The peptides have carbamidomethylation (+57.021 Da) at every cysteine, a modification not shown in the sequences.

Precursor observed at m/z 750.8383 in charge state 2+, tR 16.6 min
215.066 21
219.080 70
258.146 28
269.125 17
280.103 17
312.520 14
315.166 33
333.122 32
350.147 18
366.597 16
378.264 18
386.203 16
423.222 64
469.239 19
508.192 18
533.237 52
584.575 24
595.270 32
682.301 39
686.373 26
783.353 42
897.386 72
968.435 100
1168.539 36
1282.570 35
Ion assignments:
- 423.222: y3
- 595.270: y5
- 682.301: y6
- 783.353: y7
- 897.386: y8
- 968.435: y9
- 1168.539: y10
- 1282.570: y11
- 219.080: b2
- 333.122: b3
- 533.237: b4
- 258.146: y2-H2O
- 269.125: b3-CH4SO
- 469.239: b4-CH4SO
- 315.166: internal NK[Lactyl]
- 386.203: internal ANK[Lactyl]
Assignment: M[Oxidation]ANK[Lactyl]ANTSGDFEK
Confidence: likely

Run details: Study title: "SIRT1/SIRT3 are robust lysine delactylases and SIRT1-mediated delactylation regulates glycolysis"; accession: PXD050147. The sample was prepared from Homo sapiens. Conditions of this sample: strain: HepG2; material: cells; health: hepatoblastoma; genotype: SIRT1 knockout; extract: lysine lactylation peptide enrichment (pan anti-Kla). The protease used was trypsin. Fragment spectra were generated by HCD and measured on Q Exactive HF.